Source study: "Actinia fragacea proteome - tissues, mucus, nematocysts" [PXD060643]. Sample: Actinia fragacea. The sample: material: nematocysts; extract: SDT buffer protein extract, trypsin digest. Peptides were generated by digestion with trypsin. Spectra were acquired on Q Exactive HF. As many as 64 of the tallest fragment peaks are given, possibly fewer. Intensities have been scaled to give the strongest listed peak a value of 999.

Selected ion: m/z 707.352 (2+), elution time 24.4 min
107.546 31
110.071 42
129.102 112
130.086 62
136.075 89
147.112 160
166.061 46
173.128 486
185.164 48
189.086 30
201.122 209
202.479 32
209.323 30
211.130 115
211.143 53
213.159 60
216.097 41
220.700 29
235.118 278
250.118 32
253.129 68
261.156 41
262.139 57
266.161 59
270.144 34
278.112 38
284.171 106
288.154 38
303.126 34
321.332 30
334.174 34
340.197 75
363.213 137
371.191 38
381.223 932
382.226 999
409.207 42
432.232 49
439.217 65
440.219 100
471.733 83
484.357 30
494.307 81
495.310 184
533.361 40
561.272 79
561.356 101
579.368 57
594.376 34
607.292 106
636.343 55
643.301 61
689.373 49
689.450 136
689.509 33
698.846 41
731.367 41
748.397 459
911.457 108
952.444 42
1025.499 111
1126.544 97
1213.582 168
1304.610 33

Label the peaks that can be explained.
147.112 y1; 262.139 y2; 409.207 y3; 748.397 y6; 911.457 y7; 1025.499 y8; 1126.544 y9; 1213.582 y10; 607.292 y10^2+; 201.122 b2; 288.154 b3; 129.102 y1-H2O; 130.086 y1-NH3; 731.367 y6-NH3; 270.144 b3-H2O; 371.191 b4-H2O; 173.128 a2; 303.126 internal-STN; 340.197 internal-PNK; 136.075 imm(Y)

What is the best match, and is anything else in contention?
SLSTNYPNKFDK, probability 99%

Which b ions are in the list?
b2 and b3.

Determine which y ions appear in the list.
y1, y2, y3, y6, y7, y8, y9 and y10.

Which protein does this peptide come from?
Dolichyl-diphosphooligosaccharide--protein glycosyltransferase subunit 2 (LOC116290094, A0A6P8HJS3, Actinia tenebrosa), residues 414 to 425.

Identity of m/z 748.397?
The peak at m/z 748.397 is y6: the last 6 residues (PNKFDK), charge 1+.